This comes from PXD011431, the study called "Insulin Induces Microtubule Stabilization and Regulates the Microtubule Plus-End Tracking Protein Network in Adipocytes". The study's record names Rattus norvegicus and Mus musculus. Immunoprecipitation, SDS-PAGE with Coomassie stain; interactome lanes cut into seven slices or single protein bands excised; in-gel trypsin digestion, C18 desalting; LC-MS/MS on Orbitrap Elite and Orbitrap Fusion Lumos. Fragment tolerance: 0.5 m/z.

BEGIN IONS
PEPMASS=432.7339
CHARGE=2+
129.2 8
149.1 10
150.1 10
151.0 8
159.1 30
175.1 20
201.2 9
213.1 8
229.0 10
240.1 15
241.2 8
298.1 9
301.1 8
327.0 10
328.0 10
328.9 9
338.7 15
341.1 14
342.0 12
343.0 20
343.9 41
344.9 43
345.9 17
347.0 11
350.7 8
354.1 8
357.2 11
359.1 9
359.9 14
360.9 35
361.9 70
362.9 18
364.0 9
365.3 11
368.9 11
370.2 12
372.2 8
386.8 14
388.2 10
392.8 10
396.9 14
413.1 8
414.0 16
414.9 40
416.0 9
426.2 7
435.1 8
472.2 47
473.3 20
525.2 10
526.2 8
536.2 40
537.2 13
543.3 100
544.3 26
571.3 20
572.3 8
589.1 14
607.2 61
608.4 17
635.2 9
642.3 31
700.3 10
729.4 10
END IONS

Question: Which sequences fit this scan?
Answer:
1. ASVATLM[+15.9949]R (prob. 0.99)

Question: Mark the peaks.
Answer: 159.1: b2; 175.1: y1; 240.1: b3-H2O; 301.1: a4; 435.1: y3; 536.2: y4; 537.2: y4 M+1; 543.3: b6; 544.3: b6 M+1; 607.2: y5; 608.4: y5 M+1

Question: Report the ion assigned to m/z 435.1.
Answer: Identity of m/z 435.1: y3 - the last 3 residues (LMR), charge 1+.